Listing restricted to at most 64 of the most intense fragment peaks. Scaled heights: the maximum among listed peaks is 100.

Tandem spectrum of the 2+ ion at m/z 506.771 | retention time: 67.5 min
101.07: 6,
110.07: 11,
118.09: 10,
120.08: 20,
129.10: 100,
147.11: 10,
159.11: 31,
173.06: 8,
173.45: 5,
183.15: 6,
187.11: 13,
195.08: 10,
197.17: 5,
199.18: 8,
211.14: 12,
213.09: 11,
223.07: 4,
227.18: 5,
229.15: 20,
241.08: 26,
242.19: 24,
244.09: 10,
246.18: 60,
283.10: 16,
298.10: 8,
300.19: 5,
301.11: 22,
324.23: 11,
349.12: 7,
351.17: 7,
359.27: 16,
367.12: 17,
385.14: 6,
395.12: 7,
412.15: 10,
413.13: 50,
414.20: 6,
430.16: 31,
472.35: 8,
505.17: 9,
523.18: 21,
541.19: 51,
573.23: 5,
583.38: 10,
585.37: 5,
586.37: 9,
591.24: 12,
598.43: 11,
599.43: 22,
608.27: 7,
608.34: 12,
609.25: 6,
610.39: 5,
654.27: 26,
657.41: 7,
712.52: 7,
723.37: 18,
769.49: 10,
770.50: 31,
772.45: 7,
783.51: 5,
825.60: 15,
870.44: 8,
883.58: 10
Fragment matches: 118.09 = y1 +V, 246.18 = y2 +K, 359.27 = y3 +L, 472.35 = y4 +I, 772.45 = y7 +GDQ, 241.08 = b2 +[Gln->pyro-Glu]-QE, 298.10 = b3 +G, 413.13 = b4 +D, 541.19 = b5 +Q, 654.27 = b6 +I, 229.15 = y2-17, 583.38 = y5-17, 223.07 = b2-18, 395.12 = b4-18, 523.18 = b5-18, 213.09 = a2, 385.14 = a4, 301.11 = int. GDQ, 414.20 = int. GDQI, 430.16 = int. EGDQ, 101.07 = imm. Q
Peptide call: [Gln->pyro-Glu]-QEGDQILKV
Posterior probability: 99%
Lower-ranked matches: none in contention
Formula: C44H73N11O16 | Monoisotopic mass: 1011.5237 Da | Protein: Tight junction protein 2 (TJP2, Q9UDY2) | Location: 550-558 | Species: Homo sapiens | Precursor neutral mass: 1011.527 Da | Order not shown by the fragments: Q1-E2

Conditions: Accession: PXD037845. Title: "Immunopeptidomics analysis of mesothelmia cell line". The sample originates from Homo sapiens. Cryomilled cells lysed in IGEPAL buffer; HLA-I complexes captured with W6/32 antibody, eluted with 10% acetic acid, RP-HPLC fractionated into 48 fractions concatenated to 10; nanoLC C18 Orbitrap Fusion DDA, HCD, no enzyme. Keep in mind that nobody digested this sample with a protease before measuring it. Measured on Orbitrap Fusion.